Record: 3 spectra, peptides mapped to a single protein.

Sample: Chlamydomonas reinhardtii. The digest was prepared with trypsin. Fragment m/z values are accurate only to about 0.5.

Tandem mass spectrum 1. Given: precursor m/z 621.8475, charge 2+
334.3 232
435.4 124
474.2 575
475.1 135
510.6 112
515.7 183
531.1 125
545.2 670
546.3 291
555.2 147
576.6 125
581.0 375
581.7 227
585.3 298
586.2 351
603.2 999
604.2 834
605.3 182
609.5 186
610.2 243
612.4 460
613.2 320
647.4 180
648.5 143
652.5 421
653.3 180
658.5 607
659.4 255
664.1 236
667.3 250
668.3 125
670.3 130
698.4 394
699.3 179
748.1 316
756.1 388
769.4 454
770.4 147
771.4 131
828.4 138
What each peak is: 474.2 y4; 545.2 y5 +A; 658.5 y6 +L; 515.7 y9(2+) +MQL; 585.3 b5; 698.4 b6 +L; 769.4 b7 +A; 475.1 y4 iso1; 546.3 y5 iso1; 659.4 y6 iso1; 699.3 b6 iso1; 770.4 b7 iso1
Peptide matches:
1) VLMQLLAPDSR	confident, 99%

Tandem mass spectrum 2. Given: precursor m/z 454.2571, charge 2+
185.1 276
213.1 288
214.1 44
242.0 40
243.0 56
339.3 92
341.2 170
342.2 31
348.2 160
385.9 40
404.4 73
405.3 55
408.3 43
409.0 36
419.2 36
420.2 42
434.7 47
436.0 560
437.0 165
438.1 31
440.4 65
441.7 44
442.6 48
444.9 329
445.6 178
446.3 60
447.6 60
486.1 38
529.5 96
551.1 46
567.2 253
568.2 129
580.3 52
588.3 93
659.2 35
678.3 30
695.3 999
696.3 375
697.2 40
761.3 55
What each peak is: 420.2 y3 +C[+57.0215]IK; 567.2 y4 +F; 695.3 y5 +Q; 348.2 y5(2+); 213.1 b2 +VI; 341.2 b3 +Q; 761.3 b6 +FC[+57.0215]I; 678.3 y5-17; 185.1 a2; 444.9 parent-18(2+); 696.3 y5 iso1
Peptide matches:
1) VIQFC[+57.0215]IK	confident, 99%

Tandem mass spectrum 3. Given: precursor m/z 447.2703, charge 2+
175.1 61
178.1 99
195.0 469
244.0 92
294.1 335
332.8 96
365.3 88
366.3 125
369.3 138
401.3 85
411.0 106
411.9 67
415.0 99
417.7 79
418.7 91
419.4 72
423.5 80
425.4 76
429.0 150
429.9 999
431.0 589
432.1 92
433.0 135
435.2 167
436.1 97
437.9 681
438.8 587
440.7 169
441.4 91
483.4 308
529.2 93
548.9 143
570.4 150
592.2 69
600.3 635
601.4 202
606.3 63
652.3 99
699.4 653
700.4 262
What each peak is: 175.1 y1 +R; 401.3 y3 +LL; 529.2 y4 +Q; 600.3 y5 +A; 699.4 y6 +V; 418.7 y7(2+) +H; 195.0 b2 +GH; 294.1 b3 +V; 365.3 b4 +A; 606.3 b6 +QL; 437.9 parent-18(2+); 601.4 y5 iso1; 700.4 y6 iso1
Peptide matches:
1) GHVAQLLR	confident, 99%

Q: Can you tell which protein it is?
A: PUM-HD domain-containing protein (CHLRE_12g528950v5, A0A2K3D4N6).

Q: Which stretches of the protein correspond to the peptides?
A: VIQFCIK (129-135), GHVAQLLR (187-194), VLMQLLAPDSR (395-405).

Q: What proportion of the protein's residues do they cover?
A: The coverage comes to 26 of 796 residues, or 3%.